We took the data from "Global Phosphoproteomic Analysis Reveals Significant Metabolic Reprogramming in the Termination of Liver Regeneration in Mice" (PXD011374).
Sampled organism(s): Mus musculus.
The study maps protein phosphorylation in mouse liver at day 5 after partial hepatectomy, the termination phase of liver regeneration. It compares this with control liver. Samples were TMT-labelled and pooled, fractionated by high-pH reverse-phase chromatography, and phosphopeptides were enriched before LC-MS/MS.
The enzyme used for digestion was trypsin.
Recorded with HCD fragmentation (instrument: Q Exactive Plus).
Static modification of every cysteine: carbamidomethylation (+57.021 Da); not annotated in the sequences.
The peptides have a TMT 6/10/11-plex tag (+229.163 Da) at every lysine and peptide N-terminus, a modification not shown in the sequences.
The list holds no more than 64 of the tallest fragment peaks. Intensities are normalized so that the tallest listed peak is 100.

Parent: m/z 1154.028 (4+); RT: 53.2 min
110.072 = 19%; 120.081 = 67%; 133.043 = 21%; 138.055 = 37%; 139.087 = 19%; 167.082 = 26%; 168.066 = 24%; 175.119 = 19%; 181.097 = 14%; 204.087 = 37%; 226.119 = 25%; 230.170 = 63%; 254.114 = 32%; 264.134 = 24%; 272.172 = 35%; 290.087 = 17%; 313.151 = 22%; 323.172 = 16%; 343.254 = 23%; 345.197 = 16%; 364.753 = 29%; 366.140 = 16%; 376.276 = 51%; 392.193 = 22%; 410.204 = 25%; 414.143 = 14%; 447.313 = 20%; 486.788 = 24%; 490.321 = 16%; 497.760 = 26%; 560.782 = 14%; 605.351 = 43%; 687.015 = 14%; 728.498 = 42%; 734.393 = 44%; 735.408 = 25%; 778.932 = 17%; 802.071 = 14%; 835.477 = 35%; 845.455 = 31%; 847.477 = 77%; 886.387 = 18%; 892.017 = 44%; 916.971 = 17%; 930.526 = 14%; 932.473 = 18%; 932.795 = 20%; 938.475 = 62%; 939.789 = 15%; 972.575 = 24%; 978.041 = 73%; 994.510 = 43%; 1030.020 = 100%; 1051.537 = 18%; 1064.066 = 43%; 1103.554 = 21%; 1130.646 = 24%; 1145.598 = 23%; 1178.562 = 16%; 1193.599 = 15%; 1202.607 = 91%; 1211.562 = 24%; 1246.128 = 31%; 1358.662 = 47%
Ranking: {"IFDEIM(ox)GCFCDS(ph)PPQSPTFPESGHTSLYDEDKVPR": "75%", "IFDEIM(ox)GCFCDSPPQS(ph)PTFPESGHTSLYDEDKVPR": "20%"}
The doubt is over which residue is modified.
Organism: Mus musculus; Precursor neutral mass: 4612.083 Da
Assigned peaks (best match):
110.072 imm H
120.081 imm F
133.043 imm C(cam)
175.119 y1
226.119 internal PQ
230.170 intact tag
272.172 y2
313.151 internal PQS
323.172 internal PPQ
343.254 b1
364.753 y4++
410.204 internal PPQS
486.788 y6++
490.321 b2
605.351 b3
687.015 y16+++
728.498 y4
734.393 b4
802.071 y19+++
847.477 b5
916.971 y14++
938.475 y23+++
972.575 y6
994.510 b6
1030.020 y16++
1051.537 b7
1103.554 y17++
1193.599 y19-H2O++
1202.607 y19++
1211.562 b8
1246.128 y20++